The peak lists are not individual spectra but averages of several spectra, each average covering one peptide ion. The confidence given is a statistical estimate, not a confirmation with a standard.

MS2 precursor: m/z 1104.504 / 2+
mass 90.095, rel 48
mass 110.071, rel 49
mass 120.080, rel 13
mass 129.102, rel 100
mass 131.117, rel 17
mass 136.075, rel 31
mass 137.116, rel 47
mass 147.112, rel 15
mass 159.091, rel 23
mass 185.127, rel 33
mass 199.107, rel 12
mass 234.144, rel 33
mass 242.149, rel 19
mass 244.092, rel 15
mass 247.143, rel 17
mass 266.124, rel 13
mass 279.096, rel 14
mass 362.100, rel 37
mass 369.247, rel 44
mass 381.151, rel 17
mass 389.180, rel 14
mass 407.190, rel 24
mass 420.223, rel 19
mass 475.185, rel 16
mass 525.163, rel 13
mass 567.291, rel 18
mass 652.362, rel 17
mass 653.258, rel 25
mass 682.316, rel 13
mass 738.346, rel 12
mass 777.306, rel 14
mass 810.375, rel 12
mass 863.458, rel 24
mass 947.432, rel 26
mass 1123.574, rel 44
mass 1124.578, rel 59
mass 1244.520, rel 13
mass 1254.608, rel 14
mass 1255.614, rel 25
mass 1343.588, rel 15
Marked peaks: y1 at 147.112 | y2 at 234.144 | y3 at 420.223 | y4 at 567.291 | y5 at 682.316 | y6 at 810.375 | y7 at 947.432 | y10 at 1244.520 | y11 at 1343.588 | b3 at 407.190 | b5 at 653.258 | y1-H2O at 129.102 | b3-H2O at 389.180 | internal DMD at 362.100 | internal HQD at 381.151 | internal DMDL at 475.185 | internal YDMD at 525.163 | Imm-H at 110.071 | Imm-F at 120.080 | Imm-Y at 136.075 | Imm-W at 159.091
Assignment: KYDMDLVVCGHHQDFWSK [99%]
Mods: none
Theoretical neutral mass: 2206.9928 Da
Intensity explained: 52%
Bond coverage: 11 of 17
Protein: Universal stress protein A (uspA, P0AED0)
Location: 101-118
Taxon: Escherichia coli
Residues the ladder does not order: K1-D3, M4-D5, L6-V7, C9-H11

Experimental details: The sample was obtained from Escherichia coli. Fragmented by HCD.